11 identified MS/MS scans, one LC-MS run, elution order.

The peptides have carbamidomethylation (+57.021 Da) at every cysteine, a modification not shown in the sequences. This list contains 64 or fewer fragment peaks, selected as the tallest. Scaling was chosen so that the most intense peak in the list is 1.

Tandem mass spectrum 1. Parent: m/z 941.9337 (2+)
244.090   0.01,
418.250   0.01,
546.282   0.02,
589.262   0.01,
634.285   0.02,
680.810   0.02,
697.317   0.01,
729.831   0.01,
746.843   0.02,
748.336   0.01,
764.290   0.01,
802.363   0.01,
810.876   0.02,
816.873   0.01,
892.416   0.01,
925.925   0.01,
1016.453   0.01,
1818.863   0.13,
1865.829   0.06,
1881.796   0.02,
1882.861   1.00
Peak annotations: y4 (546.282); y12++ (746.843); y13++ (810.876); y14++ (892.416); b5 (634.285); y11-H2O++ (680.810); y13-NH3++ (802.363); b6-NH3 (764.290); b9-CH4SO (1016.453); p (1882.861)
Plausible peptides:
* VYQNEM[Oxidation]ANNEKELER - 90%
Formula: C77H123N23O30S | Precursor mass error: +0.1 ppm | Intensity explained: 78% | Bonds covered: 5 of 14

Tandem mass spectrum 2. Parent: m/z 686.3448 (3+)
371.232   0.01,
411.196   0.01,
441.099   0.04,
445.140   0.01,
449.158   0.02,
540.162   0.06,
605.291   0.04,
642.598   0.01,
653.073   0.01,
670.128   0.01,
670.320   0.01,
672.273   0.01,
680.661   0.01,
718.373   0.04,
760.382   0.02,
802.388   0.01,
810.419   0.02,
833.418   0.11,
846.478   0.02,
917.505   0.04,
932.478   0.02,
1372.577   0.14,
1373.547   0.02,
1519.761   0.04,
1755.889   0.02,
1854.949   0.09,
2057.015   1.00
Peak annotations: y5 (605.291); y6 (718.373); y7 (846.478); y8 (917.505); y13 (1519.761); y13++ (760.382); y15 (1755.889); y16 (1854.949); b12++ (670.320); p-NH3+++ (680.661); p (2057.015)
Plausible peptides:
* SDVHVSKEEEAKIEEATR - 90%
Formula: C85H141N25O34 | Precursor mass error: +2.6 ppm | Intensity explained: 72% | Bonds covered: 7 of 17

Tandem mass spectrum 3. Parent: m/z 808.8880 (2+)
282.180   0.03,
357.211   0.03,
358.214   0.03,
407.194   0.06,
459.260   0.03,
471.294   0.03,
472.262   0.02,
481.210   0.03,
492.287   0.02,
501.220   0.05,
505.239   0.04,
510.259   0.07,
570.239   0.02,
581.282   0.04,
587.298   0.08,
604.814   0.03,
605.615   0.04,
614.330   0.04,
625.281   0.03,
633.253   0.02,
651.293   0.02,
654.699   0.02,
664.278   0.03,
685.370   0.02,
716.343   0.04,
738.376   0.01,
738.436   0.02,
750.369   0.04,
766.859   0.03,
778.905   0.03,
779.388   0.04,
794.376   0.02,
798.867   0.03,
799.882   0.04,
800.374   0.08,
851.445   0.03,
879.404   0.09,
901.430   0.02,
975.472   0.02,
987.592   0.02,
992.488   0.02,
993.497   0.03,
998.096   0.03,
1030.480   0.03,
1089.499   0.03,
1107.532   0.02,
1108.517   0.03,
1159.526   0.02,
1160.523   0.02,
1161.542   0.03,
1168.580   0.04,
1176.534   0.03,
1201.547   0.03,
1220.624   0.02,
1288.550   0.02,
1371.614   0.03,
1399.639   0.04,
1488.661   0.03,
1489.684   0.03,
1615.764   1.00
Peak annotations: y4 (510.259); y5 (625.281); y6 (738.376); y7 (901.430); y8 (1030.480); y9 (1159.526); y10 (1288.550); y12 (1488.661); b5 (587.298); b6 (716.343); b7 (879.404); b8 (992.488); b9 (1107.532); b11 (1399.639); b8-NH3 (975.472); b9-H2O (1089.499); p-H2O++ (799.882); p-NH3++ (800.374); internal LEEE (501.220); y9 M+1 (1160.523)
Plausible peptides:
* KSLEEEYLDYEAK - 99%
Formula: C72H109N15O27 | Precursor mass error: -0.2 ppm | Intensity explained: 26% | Bonds covered: 9 of 12

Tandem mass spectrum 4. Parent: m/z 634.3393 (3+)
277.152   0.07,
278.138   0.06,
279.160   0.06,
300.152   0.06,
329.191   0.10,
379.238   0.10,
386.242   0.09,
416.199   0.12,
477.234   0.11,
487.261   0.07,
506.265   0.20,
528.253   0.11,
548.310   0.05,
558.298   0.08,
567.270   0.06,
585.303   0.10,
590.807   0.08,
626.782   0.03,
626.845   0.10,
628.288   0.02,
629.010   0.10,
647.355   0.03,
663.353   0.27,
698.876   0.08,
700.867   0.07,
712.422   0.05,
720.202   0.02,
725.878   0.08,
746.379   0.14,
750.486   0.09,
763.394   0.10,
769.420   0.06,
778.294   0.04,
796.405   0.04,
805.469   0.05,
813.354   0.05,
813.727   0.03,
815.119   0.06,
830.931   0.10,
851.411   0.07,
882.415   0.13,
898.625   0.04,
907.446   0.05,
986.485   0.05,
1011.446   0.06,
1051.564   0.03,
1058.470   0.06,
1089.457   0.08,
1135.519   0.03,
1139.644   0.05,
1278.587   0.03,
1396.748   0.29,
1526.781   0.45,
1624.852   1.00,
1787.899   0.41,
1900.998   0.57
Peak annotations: y10 (1139.644); y12++ (663.353); y13 (1396.748); y13++ (698.876); y14++ (763.394); y15 (1624.852); y16 (1787.899); b2 (277.152); b4-H2O (487.261); b5-H2O (558.298); p (1900.998); internal VEA (300.152)
Plausible peptides:
* LYVEAGEVEKADSILHK - 90%
Formula: C85H137N21O28 | Precursor mass error: +1.0 ppm | Intensity explained: 46% | Bonds covered: 6 of 16

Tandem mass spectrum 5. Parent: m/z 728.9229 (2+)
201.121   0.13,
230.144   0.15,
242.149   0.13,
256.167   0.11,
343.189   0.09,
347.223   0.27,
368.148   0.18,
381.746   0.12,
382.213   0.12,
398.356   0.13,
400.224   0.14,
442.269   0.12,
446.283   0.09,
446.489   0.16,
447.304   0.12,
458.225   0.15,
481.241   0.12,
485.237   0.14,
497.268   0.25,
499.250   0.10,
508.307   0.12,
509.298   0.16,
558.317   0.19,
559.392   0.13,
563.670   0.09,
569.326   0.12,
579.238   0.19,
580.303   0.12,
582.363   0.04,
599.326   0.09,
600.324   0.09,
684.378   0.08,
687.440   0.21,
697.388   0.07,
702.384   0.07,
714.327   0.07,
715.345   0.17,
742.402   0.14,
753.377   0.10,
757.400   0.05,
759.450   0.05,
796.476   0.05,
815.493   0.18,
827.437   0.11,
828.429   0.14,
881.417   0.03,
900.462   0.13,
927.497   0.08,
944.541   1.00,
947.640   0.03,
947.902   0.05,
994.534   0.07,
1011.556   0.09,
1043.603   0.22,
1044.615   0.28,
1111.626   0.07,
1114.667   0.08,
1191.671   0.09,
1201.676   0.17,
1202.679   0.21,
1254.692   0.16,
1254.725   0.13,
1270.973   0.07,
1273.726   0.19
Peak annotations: y3 (347.223); y5 (559.392); y6 (687.440); y7 (815.493); y8 (944.541); y9 (1043.603); y10 (1114.667); y11 (1201.676); b3 (256.167); b10 (1011.556); y8-NH3 (927.497); y12-H2O (1254.692); b8-NH3 (753.377); b10-NH3 (994.534); b12-H2O (1191.671); internal VEQQ (485.237); internal EQQL (499.250); y9 M+1 (1044.615); y11 M+1 (1202.679)
Plausible peptides:
* ALASAVEQQLVVTK - 99%
Formula: C64H113N17O21 | Precursor mass error: +1.1 ppm | Intensity explained: 42% | Bonds covered: 9 of 13

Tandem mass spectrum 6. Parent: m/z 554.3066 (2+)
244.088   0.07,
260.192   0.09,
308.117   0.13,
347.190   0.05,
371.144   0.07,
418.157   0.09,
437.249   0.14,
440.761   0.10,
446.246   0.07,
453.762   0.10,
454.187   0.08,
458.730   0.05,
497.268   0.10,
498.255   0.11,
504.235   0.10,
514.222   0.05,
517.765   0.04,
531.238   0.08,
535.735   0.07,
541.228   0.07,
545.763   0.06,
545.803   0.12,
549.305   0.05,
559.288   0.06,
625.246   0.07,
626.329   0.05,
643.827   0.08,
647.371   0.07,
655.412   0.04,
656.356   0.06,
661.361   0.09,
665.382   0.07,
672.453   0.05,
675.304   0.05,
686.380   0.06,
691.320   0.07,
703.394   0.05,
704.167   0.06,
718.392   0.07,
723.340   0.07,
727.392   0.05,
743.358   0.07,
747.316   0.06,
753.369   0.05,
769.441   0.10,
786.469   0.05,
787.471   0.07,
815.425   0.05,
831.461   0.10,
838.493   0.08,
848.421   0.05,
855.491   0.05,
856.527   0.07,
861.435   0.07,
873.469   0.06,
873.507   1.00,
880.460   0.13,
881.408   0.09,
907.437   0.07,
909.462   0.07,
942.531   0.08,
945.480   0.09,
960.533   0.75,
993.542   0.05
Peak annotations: y2 (260.192); y7 (786.469); y8 (873.507); y8++ (437.249); y9 (960.533); b8 (848.421); y7-NH3 (769.441); y8-H2O (855.491); y9-H2O (942.531); p-NH3++ (545.803); internal SSDQ (418.157)
Plausible peptides:
* FSSDQLGLLK - 90%
Formula: C50H82N12O16 | Precursor mass error: +1.3 ppm | Intensity explained: 40% | Bonds covered: 4 of 9

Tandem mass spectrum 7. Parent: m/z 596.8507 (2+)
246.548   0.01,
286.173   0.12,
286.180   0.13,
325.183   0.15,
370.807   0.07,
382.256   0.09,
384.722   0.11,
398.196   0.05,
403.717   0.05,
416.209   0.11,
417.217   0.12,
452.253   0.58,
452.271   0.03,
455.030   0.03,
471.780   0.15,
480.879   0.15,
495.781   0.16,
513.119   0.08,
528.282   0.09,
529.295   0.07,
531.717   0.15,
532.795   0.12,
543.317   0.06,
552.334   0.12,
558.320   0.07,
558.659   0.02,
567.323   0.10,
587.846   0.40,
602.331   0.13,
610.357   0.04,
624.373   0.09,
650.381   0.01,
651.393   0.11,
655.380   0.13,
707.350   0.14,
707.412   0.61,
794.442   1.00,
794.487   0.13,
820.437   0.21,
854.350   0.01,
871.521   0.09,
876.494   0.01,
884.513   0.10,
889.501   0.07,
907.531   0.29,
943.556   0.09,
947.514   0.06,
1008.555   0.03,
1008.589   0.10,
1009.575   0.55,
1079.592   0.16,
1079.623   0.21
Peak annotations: y4 (452.253); y6 (650.381); y7 (707.412); y8 (794.442); y9 (907.531); y10 (1008.589); y11 (1079.623); b3 (286.173); b6 (543.317); y9-H2O (889.501); y10-H2O++ (495.781); b7-H2O (624.373); b9-H2O (794.487); p-H2O++ (587.846); internal ATL (286.180)
Plausible peptides:
* IATLSGVVAAYK - 99%
Formula: C55H93N13O16 | Precursor mass error: +0.4 ppm | Intensity explained: 51% | Bonds covered: 7 of 11

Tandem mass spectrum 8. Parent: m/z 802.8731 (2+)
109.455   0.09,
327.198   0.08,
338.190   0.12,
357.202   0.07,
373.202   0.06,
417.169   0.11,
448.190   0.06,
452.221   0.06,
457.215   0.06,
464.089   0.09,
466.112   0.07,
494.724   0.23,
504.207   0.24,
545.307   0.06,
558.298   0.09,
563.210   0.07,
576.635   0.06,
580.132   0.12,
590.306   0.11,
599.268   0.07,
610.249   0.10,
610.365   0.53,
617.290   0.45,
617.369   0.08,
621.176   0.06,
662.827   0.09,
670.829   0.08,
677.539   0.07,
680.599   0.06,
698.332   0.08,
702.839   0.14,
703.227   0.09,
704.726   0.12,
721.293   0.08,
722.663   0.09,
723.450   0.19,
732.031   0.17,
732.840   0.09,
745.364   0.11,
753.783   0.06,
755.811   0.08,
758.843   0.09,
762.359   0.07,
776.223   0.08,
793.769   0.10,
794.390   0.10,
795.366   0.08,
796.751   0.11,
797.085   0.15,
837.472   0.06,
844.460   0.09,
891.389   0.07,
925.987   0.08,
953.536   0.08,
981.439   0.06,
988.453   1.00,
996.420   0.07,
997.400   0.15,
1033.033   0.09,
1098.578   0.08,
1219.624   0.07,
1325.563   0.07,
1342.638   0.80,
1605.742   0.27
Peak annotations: y5 (545.307); y7 (762.359); y8 (891.389); y9 (988.453); y9++ (494.724); y13 (1342.638); y14++ (745.364); b5 (504.207); b6 (617.290); y13-H2O++ (662.827)
Plausible peptides:
* DFPSGIPECGADALR - 99%
Formula: C68H105N19O24S | Precursor mass error: +1.0 ppm | Intensity explained: 36% | Bonds covered: 7 of 14

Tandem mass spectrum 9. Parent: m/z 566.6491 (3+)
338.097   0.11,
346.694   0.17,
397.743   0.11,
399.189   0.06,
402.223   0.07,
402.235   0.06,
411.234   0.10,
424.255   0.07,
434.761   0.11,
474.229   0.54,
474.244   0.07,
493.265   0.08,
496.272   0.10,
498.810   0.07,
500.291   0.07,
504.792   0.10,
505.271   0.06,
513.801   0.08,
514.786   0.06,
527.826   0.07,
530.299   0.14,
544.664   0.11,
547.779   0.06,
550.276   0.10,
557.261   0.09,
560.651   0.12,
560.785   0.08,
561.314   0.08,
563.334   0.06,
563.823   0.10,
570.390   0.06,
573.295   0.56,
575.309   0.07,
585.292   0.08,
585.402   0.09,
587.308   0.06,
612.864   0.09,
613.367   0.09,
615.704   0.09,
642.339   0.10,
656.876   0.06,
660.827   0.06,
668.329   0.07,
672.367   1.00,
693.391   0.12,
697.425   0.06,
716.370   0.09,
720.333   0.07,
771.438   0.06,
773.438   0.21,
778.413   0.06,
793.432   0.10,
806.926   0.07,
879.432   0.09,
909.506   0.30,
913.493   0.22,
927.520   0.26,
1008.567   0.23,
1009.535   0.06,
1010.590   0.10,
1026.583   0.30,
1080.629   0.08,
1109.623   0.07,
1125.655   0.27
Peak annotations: y4 (474.229); y5 (573.295); y6 (672.367); y7 (771.438); b6 (697.425); b8 (927.520); b9 (1026.583); b9++ (513.801); b10 (1125.655); b10++ (563.334); b11++ (612.864); y10-NH3++ (550.276); b8-H2O (909.506); b9-H2O (1008.567); b9-H2O++ (504.792); p-H2O+++ (560.651); internal VDSP (399.189); b11++ M+1 (613.367)
Plausible peptides:
* LKNLLDETVVVDSPR - 90%
Formula: C74H128N20O25 | Precursor mass error: -6.2 ppm | Intensity explained: 51% | Bonds covered: 5 of 14

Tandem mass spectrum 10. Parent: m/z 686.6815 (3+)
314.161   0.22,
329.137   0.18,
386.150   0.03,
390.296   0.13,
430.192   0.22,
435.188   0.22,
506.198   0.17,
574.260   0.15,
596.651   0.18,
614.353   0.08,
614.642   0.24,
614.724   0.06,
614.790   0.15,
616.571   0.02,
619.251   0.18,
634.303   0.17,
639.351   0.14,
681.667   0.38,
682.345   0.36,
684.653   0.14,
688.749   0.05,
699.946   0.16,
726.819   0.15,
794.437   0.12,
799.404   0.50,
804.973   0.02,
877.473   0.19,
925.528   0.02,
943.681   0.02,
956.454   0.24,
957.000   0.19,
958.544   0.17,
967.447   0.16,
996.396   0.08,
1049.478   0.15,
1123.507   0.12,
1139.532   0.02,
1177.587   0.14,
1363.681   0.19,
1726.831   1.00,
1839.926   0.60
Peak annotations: y8 (877.473); y11 (1177.587); y12 (1363.681); y12++ (682.345); y14++ (799.404); y15 (1726.831); y16 (1839.926); b17++ (956.454); y5-H2O (614.353)
Plausible peptides:
* FALESFWDGKSSAEDLKK - 90%
Formula: C94H140N22O30 | Precursor mass error: +5.9 ppm | Intensity explained: 43% | Bonds covered: 7 of 17

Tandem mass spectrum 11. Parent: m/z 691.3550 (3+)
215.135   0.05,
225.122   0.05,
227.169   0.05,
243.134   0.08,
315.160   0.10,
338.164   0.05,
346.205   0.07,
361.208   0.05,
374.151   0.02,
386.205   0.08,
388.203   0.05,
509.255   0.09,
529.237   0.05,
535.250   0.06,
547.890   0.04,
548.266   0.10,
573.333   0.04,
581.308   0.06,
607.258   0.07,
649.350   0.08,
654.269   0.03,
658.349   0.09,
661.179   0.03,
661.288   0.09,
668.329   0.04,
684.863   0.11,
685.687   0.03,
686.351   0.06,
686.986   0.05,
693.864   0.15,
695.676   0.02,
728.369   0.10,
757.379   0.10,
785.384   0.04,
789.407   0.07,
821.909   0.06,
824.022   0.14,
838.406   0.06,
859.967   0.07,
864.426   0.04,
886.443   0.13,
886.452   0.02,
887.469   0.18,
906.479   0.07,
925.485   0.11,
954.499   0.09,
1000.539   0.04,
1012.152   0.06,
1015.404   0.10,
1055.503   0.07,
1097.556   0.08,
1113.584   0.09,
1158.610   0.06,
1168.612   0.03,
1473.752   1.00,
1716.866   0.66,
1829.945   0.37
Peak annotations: y6 (789.407); y7 (886.452); y9 (1113.584); y11++ (658.349); y12++ (693.864); y13 (1473.752); y15 (1716.866); y16 (1829.945); b2 (243.134); b6 (686.351); b7 (757.379); y6-H2O++ (386.205); y11-H2O++ (649.350); y12-H2O++ (684.863); y13-H2O++ (728.369); y14-NH3++ (821.909); y16-H2O++ (906.479); b2-H2O (225.122); b5-H2O (581.308); b6-H2O (668.329); b10-H2O (1055.503); b11-H2O (1168.612); a2 (215.135); p-NH3+++ (685.687)
Plausible peptides:
* EILGWSATTNLPEDLKER - 90%
Formula: C91H146N24O31 | Precursor mass error: -7.4 ppm | Intensity explained: 61% | Bonds covered: 8 of 17

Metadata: Sample species: Nicotiana benthamiana. The enzyme used for digestion was trypsin.